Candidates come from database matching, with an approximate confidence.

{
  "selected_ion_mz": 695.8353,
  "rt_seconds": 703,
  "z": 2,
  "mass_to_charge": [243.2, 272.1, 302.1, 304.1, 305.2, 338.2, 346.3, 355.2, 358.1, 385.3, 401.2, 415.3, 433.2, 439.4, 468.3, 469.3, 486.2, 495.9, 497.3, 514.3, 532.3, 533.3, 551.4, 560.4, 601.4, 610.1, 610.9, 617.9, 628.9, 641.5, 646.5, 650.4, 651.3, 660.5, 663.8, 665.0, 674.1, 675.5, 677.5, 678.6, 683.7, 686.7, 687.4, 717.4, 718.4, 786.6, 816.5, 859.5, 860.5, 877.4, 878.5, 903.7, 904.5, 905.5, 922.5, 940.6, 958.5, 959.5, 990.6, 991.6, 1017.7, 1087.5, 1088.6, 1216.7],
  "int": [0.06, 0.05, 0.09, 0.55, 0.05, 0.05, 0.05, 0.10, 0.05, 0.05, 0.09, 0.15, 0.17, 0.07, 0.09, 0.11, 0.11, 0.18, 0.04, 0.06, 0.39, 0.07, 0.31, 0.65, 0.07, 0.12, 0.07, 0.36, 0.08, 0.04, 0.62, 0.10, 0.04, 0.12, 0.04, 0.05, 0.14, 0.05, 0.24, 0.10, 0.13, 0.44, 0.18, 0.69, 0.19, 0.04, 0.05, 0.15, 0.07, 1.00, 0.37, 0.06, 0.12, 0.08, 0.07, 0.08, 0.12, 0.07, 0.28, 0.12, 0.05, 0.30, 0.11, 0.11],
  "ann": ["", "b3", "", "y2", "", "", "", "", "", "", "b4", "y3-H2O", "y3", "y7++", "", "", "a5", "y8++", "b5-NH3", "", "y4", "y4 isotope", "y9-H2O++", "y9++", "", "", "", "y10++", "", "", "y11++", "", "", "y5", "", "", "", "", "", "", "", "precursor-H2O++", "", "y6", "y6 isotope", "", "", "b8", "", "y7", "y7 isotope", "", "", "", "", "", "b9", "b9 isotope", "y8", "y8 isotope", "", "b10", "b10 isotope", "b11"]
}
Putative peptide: VGDELC[Carbamidomethyl]GKVEER - very strong, 99%
Mods: carbamidomethylation on C6
Theoretical neutral mass: 1389.6558 Da
Precursor mass error: +0.2 ppm
Matched intensity: 73%
From protein: Uncharacterized protein (Tb08.30K1.710, Q57TT3)
Measured neutral mass: 1389.656 Da
Order taken from the database: none

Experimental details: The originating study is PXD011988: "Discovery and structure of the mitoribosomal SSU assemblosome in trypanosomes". The sample under study is from Trypanosoma brucei brucei TREU927. Sample conditions: strain: TREU927; material: affinity-purified mitoribosomal small subunit assembly intermediate. Protein digestion was performed with trypsin. MS/MS acquired on LTQ Orbitrap Elite. Fragment tolerance: 0.5 m/z.